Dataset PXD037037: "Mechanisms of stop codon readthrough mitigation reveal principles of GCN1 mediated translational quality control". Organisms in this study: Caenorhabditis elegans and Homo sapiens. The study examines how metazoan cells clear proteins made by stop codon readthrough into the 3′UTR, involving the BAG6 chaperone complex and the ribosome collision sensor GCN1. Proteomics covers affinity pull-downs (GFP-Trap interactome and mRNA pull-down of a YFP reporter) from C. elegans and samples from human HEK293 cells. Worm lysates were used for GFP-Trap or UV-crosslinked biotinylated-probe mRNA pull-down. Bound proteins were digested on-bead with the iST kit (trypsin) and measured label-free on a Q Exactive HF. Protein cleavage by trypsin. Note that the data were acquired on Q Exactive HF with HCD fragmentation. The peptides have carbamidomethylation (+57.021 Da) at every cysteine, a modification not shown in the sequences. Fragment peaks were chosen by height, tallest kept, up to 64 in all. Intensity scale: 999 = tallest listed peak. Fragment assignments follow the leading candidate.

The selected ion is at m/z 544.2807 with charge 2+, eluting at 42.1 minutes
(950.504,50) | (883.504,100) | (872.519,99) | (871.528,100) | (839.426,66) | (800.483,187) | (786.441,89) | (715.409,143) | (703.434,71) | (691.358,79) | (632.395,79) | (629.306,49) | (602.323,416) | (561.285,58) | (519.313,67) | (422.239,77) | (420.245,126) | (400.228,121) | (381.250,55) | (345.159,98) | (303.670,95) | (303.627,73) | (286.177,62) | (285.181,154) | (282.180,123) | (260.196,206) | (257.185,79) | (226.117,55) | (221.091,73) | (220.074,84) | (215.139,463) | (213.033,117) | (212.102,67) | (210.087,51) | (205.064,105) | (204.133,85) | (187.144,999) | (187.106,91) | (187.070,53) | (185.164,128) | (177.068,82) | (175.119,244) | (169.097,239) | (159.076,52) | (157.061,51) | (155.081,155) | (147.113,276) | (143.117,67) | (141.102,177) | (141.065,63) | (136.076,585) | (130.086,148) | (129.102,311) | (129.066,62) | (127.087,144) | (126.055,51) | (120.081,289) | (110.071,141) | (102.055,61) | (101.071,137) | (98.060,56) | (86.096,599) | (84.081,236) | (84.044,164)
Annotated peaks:
m/z 175.119: y1+
m/z 602.323: y6+
m/z 715.409: y7+
m/z 786.441: y8+
m/z 883.504: y9+
m/z 205.064: b2+
m/z 141.065: b2-CH4SO+
m/z 422.239: b5-CH4SO+
m/z 177.068: a2+
m/z 84.044: imm(E-H2O)
m/z 86.096: imm(L/I)
m/z 102.055: imm(E)
Sequence: M[+15.9949]GPALGAGIER (85%) / anything else (15%)
Elemental formula: C45H78N14O15S
Monoisotopic mass: 1086.5492 Da
Precursor error: -2.1 ppm
Intensity explained: 22%
Cleavages seen: 5 of 10
Neutral mass: 1086.547 Da
Residues whose order the peaks leave open: M1-G2, G6-E10